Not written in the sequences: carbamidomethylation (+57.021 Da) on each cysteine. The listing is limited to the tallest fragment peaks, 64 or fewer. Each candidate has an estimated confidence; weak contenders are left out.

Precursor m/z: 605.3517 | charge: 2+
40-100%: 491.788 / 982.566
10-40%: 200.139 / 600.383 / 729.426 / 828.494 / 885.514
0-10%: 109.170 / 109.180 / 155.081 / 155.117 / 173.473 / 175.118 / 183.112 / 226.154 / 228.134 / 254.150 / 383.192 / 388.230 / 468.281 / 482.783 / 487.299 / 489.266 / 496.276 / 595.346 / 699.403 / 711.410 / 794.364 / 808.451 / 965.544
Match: NIPGVELVNVR - 99%
Modifications: none
Formula: C53H92N16O16
Calculated mass: 1208.6877 Da
Precursor error: +0.9 ppm
Intensity explained: 94%
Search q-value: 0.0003
Protein: 60S ribosomal protein L2 (rpl4, T0TB34)
Position in protein: 223-233
Organism: Schizosaccharomyces japonicus
Assignments: [(155.081, "int(PG)"), (175.118, "y1"), (200.139, "a2"), (228.134, "b2"), (254.150, "int(PGV)"), (383.192, "int(PGVE)"), (388.230, "y3"), (482.783, "y9-H2O^2+"), (487.299, "y4"), (491.788, "y9^2+"), (496.276, "int(PGVEL)"), (595.346, "int(PGVELV)"), (600.383, "y5"), (711.410, "y6-H2O"), (729.426, "y6"), (828.494, "y7"), (885.514, "y8"), (965.544, "y9-NH3"), (982.566, "y9")]

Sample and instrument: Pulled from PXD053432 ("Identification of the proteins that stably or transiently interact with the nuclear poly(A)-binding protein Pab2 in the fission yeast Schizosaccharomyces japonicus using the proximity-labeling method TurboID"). This one is from Schizosaccharomyces japonicus. The sample: material: vegetative cells; genotype: Pab2-TurboID fusion; treatment: bait: Pab2-TurboID proximity labeling; extract: streptavidin enrichment of biotinylated proteins. Digestion protease: trypsin. Spectra were recorded on Orbitrap Fusion using HCD fragmentation.